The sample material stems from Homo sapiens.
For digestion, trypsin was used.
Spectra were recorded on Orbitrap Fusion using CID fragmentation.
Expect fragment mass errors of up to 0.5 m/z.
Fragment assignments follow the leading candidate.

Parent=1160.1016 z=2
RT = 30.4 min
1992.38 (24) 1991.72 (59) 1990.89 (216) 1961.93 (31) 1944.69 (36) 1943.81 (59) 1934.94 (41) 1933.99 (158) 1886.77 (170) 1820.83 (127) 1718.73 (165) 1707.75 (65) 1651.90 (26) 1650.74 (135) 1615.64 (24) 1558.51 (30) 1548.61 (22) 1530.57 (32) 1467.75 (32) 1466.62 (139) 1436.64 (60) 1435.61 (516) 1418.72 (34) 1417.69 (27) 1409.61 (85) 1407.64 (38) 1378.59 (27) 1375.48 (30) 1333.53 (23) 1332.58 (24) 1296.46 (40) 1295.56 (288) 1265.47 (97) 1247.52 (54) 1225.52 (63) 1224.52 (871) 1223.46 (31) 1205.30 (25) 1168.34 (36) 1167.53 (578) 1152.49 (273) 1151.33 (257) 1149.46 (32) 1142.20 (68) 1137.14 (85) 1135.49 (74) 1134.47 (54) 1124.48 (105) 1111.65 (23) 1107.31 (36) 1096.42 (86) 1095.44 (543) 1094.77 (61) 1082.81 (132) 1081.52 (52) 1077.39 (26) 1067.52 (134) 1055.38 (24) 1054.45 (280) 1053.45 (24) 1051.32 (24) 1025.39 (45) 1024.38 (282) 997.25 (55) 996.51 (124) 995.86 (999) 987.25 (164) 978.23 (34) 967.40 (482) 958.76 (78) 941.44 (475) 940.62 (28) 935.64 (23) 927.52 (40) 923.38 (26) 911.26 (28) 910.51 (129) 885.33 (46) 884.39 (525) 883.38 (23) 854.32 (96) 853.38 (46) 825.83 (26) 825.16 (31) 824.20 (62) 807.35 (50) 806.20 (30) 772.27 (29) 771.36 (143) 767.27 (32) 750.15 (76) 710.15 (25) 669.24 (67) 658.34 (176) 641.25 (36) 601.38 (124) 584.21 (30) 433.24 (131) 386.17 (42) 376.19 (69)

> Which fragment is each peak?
{"y1": 376.19, "b2": 386.17, "y2": 433.24, "y4": 601.38, "y5": 658.34, "b5": 669.24, "y6": 771.36, "y6 13C": 772.27, "y16++": 825.83, "b7": 853.38, "y17++": 854.32, "y7": 884.39, "y7 13C": 885.33, "b8": 910.51, "y8-H2O": 923.38, "y8": 941.44, "y19++": 967.40, "y20++": 995.86, "b9": 1024.38, "b9 13C": 1025.39, "y9": 1054.45, "y9 13C": 1055.38, "a10": 1067.52, "b10-H2O": 1077.39, "b10": 1095.44, "b10 13C": 1096.42, "a11": 1124.48, "b11-H2O": 1134.47, "b11-NH3": 1135.49, "parent-H2O++": 1151.33, "b11": 1152.49, "y10": 1167.53, "y10 13C": 1168.34, "y11": 1224.52, "y11 13C": 1225.52, "b12-H2O": 1247.52, "b12": 1265.47, "y12": 1295.56, "y12 13C": 1296.46, "b13": 1378.59, "a14": 1407.64, "y13": 1409.61, "b14-H2O": 1417.69, "b14-NH3": 1418.72, "b14": 1435.61, "b14 13C": 1436.64, "y14": 1466.62, "y14 13C": 1467.75, "b15-H2O": 1530.57, "b15": 1548.61, "y16": 1650.74, "y16 13C": 1651.90, "y17": 1707.75, "b17": 1718.73, "y18": 1820.83, "b19": 1886.77, "y19": 1933.99, "y19 13C": 1934.94, "b20": 1943.81, "b20 13C": 1944.69, "y20": 1990.89, "y20 13C": 1991.72}

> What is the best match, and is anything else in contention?
  (tmt)-VGP(ox)P(ox)GPSGNAGP(ox)P(ox)GP(ox)P(ox)GPAGK(tmt), 0.90

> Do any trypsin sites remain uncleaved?
None were missed.

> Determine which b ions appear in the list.
b2, b5, b7, b8, b9, b10, b11, b12, b13, b14, b15, b17, b19 and b20.

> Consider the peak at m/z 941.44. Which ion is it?
m/z 941.44 = y8; the last 8 residues (GPPGPAGK), charge 1+.

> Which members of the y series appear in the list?
y1, y2, y4, y5, y6, y7, y8, y9, y10, y11, y12, y13, y14, y16, y17, y18, y19 and y20.